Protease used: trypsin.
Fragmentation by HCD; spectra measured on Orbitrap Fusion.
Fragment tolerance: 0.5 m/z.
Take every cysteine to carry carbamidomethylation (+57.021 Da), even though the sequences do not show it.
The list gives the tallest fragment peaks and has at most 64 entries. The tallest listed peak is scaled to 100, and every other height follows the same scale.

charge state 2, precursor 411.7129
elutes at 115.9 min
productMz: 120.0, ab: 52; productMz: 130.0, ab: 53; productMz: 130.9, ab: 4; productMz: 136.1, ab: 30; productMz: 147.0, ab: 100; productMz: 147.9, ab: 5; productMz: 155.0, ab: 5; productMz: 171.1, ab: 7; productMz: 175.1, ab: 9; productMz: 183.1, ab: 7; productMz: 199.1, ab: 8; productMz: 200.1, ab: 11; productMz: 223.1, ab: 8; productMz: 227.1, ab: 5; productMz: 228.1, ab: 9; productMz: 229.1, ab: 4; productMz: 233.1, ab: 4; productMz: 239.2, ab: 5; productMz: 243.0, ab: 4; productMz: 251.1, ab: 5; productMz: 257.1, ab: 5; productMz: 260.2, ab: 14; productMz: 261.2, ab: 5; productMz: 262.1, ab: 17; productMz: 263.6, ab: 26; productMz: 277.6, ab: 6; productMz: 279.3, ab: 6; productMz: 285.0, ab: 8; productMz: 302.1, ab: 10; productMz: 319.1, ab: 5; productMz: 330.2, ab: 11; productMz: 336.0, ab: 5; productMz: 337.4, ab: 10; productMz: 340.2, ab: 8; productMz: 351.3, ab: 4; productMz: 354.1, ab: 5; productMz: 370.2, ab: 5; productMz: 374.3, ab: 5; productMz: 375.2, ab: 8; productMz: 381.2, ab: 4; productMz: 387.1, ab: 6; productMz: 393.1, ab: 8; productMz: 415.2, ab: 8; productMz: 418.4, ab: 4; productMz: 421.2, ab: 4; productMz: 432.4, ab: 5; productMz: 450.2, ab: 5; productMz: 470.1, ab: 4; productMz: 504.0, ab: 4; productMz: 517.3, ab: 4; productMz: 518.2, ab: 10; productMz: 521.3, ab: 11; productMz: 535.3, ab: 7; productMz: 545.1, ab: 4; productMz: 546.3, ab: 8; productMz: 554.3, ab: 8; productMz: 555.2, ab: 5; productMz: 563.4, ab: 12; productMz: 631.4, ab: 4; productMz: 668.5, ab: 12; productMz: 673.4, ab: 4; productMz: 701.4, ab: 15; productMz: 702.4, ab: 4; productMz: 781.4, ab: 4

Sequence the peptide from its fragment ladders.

Taking the precursor at m/z 411.7129 with its charge of 2+, we get a neutral mass of 821.411 Da.

y series from the C-terminal end, starting value H2O + H+ (19.018):
y1 147.0: +128.0 = K/Q
y2 260.2: +113.2 = L/I
y3 374.3: +114.1 = N
y4 521.3: +147.0 = F
The gap from the last y ion to the whole peptide (MH+) is 301.1, which corresponds to a gap that could be D + W

The b ladder begins at 1.007 (a proton) and is read from the N-terminus:
b2 171.1: +170.1 = a gap that could be A + V, or G + L/I
b3 302.1: +131.0 = M
b5 563.4: +261.3 = a gap that could be C(+57.02) + T, or F + N, or M(+15.99) + N
From the final b ion to the whole peptide (MH+ minus water): 241.0 = a gap that could be K/Q + L/I

These steps get as far as (170.1 Da)MFNL(K/Q), leaving the gaps open. L is written for L/I.

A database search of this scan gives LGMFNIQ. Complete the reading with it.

170.1 = LG (calculated 170.106)
The peptide's calculated mass is 821.411 Da.

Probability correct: 0.98
Annotation: y_1 = 147.0, y_2 = 260.2, y_3 = 374.3, y_4 = 521.3, b_2 = 171.1, b_3 = 302.1, b_5 = 563.4, y_1-NH3 = 130.0, b_5-NH3 = 546.3, imm(F) = 120.0